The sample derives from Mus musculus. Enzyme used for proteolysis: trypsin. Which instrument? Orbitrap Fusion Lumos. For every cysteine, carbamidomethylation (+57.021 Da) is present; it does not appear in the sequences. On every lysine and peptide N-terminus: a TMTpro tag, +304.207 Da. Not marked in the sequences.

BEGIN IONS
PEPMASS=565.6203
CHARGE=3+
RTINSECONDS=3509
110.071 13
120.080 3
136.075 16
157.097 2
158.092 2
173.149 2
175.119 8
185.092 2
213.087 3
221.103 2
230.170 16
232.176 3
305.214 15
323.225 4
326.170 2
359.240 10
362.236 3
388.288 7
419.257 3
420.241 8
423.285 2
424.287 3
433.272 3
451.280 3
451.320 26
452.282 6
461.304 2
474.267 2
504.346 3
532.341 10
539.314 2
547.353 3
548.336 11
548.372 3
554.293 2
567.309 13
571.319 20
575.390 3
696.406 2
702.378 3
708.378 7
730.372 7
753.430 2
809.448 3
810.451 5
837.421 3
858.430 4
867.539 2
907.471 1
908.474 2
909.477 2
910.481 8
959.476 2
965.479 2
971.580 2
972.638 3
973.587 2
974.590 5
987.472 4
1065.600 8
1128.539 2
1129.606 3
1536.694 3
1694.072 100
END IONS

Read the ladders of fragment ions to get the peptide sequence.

The precursor has m/z 565.6203 and charge 3+, which gives a neutral mass of 1693.839 Da.

y ions in order from the C-terminus, measured from water plus a proton (19.018):
y1 175.119: +156.101 = R
y3 359.240: +184.121 = possibly A + L/I (order not shown)
y4 474.267: +115.027 = D
y5 571.319: +97.052 = P
y6 708.378: +137.059 = H
y7 837.421: +129.043 = E
y8 965.479: +128.058 = Q
y9 1128.539: +163.060 = Y
Whole peptide (MH+) minus the last y ion: 566.31 = possibly D + F, or M + M, after taking off the terminal +304.21 (order not shown)

For the b series, read from the N-terminus and start from a proton (1.007):
b1 420.241: +419.234 = a gap consistent with D, after taking off the terminal +304.21
b2 567.309: +147.068 = F
b3 730.372: +163.063 = Y
b4 858.430: +128.058 = Q
b5 987.472: +129.042 = E

Reading, N- to C-terminus: <419.234>FYQEHPD<184.121>R (unresolved stretches are given as masses).

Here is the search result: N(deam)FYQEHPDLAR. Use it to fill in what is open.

419.234 = (tmtpro)-N(deam) (calculated 419.234)
184.121 = LA (calculated 184.121)
Whole peptide: calculated 1693.838 Da, measured 1693.839.

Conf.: confident, 98%
Fragment ions: y5+ at 571.32; imm. Y at 136.08; tag ion at 305.21; imm. H at 110.07; b2+ at 567.31; y3+ at 359.24; y1+ at 175.12; b1+ at 420.24; b3+ at 730.37; y6+ at 708.38; b5+ at 987.47; b4+ at 858.43; imm. F at 120.08; a3+ at 702.38; y7+ at 837.42; internal PDL at 326.17; y4+ at 474.27; a2+ at 539.31; y8+ at 965.48; y5-NH3+ at 554.29; y1-NH3+ at 158.09; a5+ at 959.48; y9+ at 1128.54